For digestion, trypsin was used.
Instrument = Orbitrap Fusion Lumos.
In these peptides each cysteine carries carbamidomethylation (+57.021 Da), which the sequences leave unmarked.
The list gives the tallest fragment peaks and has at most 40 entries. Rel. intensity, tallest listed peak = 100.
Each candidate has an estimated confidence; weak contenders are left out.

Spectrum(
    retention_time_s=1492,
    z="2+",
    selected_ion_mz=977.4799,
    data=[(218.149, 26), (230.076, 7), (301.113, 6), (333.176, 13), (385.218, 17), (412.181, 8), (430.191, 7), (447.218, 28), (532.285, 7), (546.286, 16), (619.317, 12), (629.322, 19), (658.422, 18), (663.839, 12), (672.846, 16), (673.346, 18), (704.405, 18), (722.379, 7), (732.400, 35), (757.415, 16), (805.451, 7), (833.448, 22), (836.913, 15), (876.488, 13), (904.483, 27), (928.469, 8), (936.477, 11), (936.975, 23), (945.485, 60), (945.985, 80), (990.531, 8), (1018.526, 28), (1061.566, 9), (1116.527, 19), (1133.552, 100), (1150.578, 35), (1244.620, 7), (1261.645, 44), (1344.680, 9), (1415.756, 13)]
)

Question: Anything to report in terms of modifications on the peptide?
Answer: Yes. On the peptide: oxidation on M12.

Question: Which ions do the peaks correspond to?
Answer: 218.149 y2 +AK, 333.176 y3 +D, 447.218 y4 +N, 546.286 y5 +V, 385.218 b3 +RVE, 532.285 b4 +F, 619.317 b5 +S, 732.400 b6 +I, 833.448 b7 +T, 904.483 b8 +A, 1018.526 b9 +N, 1133.552 b10 +D, 1261.645 b11 +K, 430.191 y4-NH3, 629.322 y6-CH4SO, 757.415 y7-CH4SO, 1116.527 b10-NH3, 1244.620 b11-NH3, 1344.680 b12-CH4SO, 704.405 a6, 805.451 a7, 876.488 a8, 990.531 a9, 945.485 precursor-CH4SO++, 230.076 int(ND), 301.113 int(AND), 945.985 precursor-CH4SO++ isotope

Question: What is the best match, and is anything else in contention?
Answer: RVEFSITANDKM(ox)VNDAK
Confidence in the match: 99%
Alternative assignments: none found

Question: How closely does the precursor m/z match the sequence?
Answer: Theoretical m/z 977.4886; mass error -8.9 ppm.